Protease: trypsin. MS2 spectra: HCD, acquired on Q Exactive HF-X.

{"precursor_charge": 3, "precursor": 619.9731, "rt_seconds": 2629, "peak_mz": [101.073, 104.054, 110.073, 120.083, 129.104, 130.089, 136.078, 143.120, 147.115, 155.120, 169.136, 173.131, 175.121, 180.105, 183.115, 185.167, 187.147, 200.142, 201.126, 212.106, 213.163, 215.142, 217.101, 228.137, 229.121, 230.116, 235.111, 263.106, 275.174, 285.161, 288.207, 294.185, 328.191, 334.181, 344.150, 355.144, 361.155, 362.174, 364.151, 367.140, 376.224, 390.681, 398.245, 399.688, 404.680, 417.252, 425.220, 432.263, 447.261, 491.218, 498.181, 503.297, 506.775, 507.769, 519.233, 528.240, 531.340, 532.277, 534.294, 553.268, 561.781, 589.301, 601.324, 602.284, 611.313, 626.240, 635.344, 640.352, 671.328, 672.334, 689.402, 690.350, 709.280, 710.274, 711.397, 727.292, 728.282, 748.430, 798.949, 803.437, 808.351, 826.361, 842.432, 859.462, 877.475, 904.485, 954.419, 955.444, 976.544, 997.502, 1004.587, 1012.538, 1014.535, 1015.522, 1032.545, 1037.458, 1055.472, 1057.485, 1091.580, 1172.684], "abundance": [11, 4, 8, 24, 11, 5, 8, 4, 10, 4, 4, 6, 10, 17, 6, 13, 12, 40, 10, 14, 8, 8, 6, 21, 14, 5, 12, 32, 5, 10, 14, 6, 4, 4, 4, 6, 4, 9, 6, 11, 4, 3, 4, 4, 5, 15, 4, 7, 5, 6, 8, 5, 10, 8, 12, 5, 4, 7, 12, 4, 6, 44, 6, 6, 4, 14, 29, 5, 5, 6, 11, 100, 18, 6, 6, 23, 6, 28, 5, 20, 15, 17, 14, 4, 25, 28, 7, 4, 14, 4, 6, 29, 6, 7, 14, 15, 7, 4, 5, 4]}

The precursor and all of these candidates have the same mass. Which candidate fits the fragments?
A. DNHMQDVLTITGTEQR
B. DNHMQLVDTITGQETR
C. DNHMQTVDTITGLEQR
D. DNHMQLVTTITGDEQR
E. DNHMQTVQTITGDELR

Chosen: E (DNHMQTVQTITGDELR). Ion matches (b and y): 4 for A, 4 for B, 8 for C, 4 for D and 18 for E.

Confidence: 0.99
Peak annotations: 101.073 Imm-Q; 104.054 Imm-M; 110.073 Imm-H; 173.131 internal TV-CO; 175.121 y1; 183.115 internal TV-H2O; 187.147 internal TI-CO; 200.142 internal VQ-CO; 201.126 internal TV; 212.106 internal QT-H2O; 215.142 internal TI; 228.137 internal VQ; 230.116 internal QT; 288.207 y2; 355.144 b6-H2O^2; 361.155 internal MQT; 364.151 b6^2; 367.140 b3; 404.680 b7-H2O^2; 417.252 y3; 498.181 b4; 507.769 y9-H2O^2; 519.233 b9-H2O^2; 528.240 b9^2; 532.277 y4; 589.301 y5; 626.240 b5; 672.334 y6-H2O; 690.350 y6; 709.280 b6-H2O; 727.292 b6; 803.437 y7; 808.351 b7-H2O; 826.361 b7; 904.485 y8; 954.419 b8; 1014.535 y9-H2O; 1015.522 y9-NH3; 1032.545 y9; 1037.458 b9-H2O; 1055.472 b9